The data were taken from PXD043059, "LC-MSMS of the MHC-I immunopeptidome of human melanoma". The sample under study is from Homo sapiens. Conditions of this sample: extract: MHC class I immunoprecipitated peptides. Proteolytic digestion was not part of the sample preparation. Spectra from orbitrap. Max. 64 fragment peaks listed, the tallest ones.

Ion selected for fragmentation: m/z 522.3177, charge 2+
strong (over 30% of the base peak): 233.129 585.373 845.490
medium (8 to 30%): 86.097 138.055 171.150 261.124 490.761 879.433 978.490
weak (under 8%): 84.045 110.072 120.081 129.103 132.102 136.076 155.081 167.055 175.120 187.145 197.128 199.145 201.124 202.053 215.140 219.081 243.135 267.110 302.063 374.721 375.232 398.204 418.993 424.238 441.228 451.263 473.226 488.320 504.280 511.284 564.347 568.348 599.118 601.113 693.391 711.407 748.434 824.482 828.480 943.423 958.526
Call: VVPYPISLR, 99%
PTMs: none
Formula: C50H82N12O12
Share of listed intensity explained: 65%
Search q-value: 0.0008
Protein match: Heat shock 70 kDa protein 4 (HSPA4, P34932)
Species: Homo sapiens
Annotation:
mz,ion
86.097,Imm-L/I
136.076,Imm-Y
171.150,a2
175.120,y1
197.128,int VP
199.145,b2
201.124,int IS
233.129,int PY-CO
261.124,int PY
374.721,y6++
375.232,y3
488.320,y4
568.348,y5-NH3
585.373,y5
748.434,y6
845.490,y7